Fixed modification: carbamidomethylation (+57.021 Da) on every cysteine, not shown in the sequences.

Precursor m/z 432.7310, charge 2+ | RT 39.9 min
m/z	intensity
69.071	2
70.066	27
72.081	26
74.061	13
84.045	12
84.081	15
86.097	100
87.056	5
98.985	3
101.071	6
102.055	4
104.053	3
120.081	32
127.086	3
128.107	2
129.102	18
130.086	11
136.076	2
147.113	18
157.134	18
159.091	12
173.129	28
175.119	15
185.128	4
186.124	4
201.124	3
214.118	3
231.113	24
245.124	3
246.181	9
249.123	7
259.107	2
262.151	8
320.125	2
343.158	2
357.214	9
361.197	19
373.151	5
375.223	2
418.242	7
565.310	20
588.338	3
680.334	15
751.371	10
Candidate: IADFGVSR
Estimated confidence: 99%
Modifications: none
Theoretical neutral mass: 863.4501 Da
Precursor mass error: -3.1 ppm
Bonds covered: 6 of 7
Peaks accounted for:
- y1 +R, 175.119
- y2 +S, 262.151
- y4 +GV, 418.242
- y5 +F, 565.310
- y6 +D, 680.334
- y7 +A, 751.371
- b2 +IA, 185.128
- y2-17, 245.124
- a2, 157.134
- DFG internal, 320.125
- imm. V, 72.081
- imm. L/I, 86.097
- imm. F, 120.081

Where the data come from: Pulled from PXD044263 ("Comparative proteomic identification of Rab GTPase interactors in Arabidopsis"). Sample organism: Arabidopsis thaliana. Sample conditions: strain: Col-0; material: roots; treatment: naphthyl acetic acid; dose: 5 µM; time: 3 days after treatment (17 days growth); medium: 0.3x Murashige and Skoog, 1% sucrose, liquid; extract: anti-GFP co-immunoprecipitation of crosslinked microsomes. Protein digestion was performed with trypsin. These spectra were measured on Q Exactive.